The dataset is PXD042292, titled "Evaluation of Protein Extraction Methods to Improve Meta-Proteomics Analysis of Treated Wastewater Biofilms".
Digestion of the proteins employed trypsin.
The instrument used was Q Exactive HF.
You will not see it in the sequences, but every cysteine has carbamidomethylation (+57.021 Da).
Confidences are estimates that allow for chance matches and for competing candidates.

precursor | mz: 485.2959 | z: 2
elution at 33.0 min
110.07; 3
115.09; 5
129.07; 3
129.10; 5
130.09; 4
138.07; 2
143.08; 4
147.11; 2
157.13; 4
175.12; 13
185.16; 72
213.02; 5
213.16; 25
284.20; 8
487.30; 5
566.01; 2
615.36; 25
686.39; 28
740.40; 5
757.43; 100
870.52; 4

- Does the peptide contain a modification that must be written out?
  No, none to report.

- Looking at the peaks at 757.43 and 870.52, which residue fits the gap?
  Taking the difference yields 113.09, in agreement with leucine or isoleucine (L/I), residue mass 113.08.

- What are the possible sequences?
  {"VIAAGANVVR": "firm"}

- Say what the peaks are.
  175.12 → y1
615.36 → y6
686.39 → y7
757.43 → y8
870.52 → y9
213.16 → b2
284.20 → b3
740.40 → y8-17
185.16 → a2
115.09 → int. AA-28
129.07 → int. AG
143.08 → int. AA